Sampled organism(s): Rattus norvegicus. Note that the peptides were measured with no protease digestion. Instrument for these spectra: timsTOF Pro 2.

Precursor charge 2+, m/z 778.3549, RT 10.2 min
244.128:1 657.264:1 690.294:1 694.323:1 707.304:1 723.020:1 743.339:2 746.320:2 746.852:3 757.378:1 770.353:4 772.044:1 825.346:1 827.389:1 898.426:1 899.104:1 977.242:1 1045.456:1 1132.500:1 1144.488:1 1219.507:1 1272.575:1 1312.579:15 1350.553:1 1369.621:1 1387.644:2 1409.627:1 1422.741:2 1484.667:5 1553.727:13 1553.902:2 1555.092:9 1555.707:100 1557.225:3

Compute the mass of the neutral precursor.
M = (m/z − 1.00728) × 2 = 1554.695 Da.

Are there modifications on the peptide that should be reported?
Yes, the peptide is modified: oxidation on M7.

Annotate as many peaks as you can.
{"y2+ +PQ": 244.128, "y7+": 827.389, "y8+ +A": 898.426, "y9+ +M[Oxidation]": 1045.456, "y10+ +S": 1132.500, "y11+ +S": 1219.507, "y13+ +PA": 1387.644, "y13++": 694.323, "y14+ +P": 1484.667, "b13+": 1312.579, "b14+ +P": 1409.627, "y12-H2O+": 1272.575, "y13-H2O+": 1369.621, "parent+": 1555.707}

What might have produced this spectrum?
{"APPASSM[Oxidation]ADRSPQPQ": "near certain"}